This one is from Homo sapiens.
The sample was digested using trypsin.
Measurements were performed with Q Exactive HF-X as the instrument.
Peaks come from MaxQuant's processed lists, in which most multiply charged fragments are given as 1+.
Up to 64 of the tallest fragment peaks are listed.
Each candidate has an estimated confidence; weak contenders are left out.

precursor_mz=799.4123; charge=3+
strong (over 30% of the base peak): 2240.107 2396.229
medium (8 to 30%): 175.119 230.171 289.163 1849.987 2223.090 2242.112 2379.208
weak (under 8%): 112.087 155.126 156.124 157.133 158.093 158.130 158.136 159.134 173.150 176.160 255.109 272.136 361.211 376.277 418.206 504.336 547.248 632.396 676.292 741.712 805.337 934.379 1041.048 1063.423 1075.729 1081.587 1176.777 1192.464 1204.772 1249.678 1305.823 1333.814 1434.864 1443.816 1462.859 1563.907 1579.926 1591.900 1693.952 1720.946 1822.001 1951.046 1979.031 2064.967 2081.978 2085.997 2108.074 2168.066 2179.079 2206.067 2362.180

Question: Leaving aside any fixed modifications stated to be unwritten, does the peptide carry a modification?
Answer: Yes, the peptide carries a TMT 6/10/11-plex tag on the N-terminus, a TMT 6/10/11-plex tag on K2 and a TMT 6/10/11-plex tag on K3.

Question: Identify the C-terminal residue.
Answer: R, arginine.

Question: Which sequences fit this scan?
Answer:
1. (tmt)-MK(tmt)K(tmt)EEEEEEEENR	secure

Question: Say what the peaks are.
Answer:
2396.229 → precursor
230.171 → intact tag
289.163 → y2
175.119 → y1
1849.987 → b9
2108.074 → b11
1979.031 → b10
1720.946 → b8
418.206 → y3
272.136 → y2-NH3
1204.772 → b4
1822.001 → a9
547.248 → y4
1333.814 → b5
1591.900 → b7
1462.859 → b6
112.087 → immonium R-NH3
676.292 → y5
934.379 → y7
1192.464 → y9
1951.046 → a10
1063.423 → y8
1434.864 → a6
361.211 → b1
158.093 → y1-NH3
805.337 → y6
1305.823 → a5
1176.777 → a4
1563.907 → a7
1075.729 → b3

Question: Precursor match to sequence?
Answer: Computed m/z 799.4121, giving +0.2 ppm error.

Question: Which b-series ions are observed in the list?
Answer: b1, b3, b4, b5, b6, b7, b8, b9, b10 and b11.

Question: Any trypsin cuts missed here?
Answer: 2; cleavage was missed after K2 and K3.